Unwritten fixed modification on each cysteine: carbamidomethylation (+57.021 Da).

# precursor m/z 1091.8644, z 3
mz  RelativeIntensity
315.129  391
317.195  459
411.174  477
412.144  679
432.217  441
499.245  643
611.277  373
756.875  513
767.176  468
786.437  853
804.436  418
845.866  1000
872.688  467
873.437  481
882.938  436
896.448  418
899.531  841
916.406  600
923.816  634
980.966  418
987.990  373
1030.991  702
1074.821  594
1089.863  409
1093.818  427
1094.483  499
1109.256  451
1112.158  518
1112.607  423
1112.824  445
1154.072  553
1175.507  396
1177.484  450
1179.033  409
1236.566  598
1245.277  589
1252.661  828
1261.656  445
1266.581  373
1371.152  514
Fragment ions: {"317.195": "y3+", "432.217": "y4+", "786.437": "y8+", "899.531": "y9+", "315.129": "b3+", "499.245": "b5+", "611.277": "b6-NH3+"}
Match: DQALAEQCLSALTQCAASGDGNILALAVDAAR
Conf.: 0.60

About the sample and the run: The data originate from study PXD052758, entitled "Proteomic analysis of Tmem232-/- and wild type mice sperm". The biological source of the sample is Mus musculus. Sample details: material: sperm from caudal epididymis; time: 8 weeks old; multiplexed genotypes: Tmem232 knockout and wild type. The peptides come from proteins digested with trypsin. The measurements were made on timsTOF Pro. These are deconvoluted peaks, so an ion of higher charge, the precursor included, can appear at its 1+ m/z.